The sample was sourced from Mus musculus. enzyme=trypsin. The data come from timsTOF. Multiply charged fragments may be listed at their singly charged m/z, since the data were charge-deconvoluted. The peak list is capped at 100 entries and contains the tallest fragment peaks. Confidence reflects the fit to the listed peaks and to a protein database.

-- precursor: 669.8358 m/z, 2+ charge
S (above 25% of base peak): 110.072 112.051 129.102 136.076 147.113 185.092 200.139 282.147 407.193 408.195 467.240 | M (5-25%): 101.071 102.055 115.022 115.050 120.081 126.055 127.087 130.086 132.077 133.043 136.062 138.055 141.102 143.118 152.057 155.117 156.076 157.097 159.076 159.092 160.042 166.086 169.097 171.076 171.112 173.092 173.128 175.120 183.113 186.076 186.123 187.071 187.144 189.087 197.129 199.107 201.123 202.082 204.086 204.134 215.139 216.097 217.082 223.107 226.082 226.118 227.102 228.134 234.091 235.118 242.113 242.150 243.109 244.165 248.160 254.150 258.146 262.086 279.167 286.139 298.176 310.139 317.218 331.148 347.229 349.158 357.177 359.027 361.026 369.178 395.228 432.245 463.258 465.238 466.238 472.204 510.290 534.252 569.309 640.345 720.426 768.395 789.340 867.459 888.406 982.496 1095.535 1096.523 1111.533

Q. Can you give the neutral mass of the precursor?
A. 1337.657 Da, the result of (m/z minus 1.00728) times 2.

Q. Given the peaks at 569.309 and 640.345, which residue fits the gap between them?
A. With a residue mass of 71.037, alanine (A) matches the gap of 71.036.

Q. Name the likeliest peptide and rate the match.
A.
1) NLEDVQAHDLGK (prob. 99%)

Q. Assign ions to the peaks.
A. 147.11 -> y1 | 204.13 -> y2 | 317.22 -> y3 | 432.25 -> y4 | 569.31 -> y5 | 640.35 -> y6 | 768.40 -> y7 | 982.50 -> y9 | 1111.53 -> y10 | 228.13 -> b2 | 357.18 -> b3 | 472.20 -> b4 | 129.10 -> y1-H2O | 130.09 -> y1-NH3 | 186.12 -> y2-H2O | 200.14 -> a2 | 101.07 -> Q immonium | 102.06 -> E immonium | 110.07 -> H immonium

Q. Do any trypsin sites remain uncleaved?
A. None present.

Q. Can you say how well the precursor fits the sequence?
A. The deviation from the calculated m/z of 669.8360 is -0.4 ppm.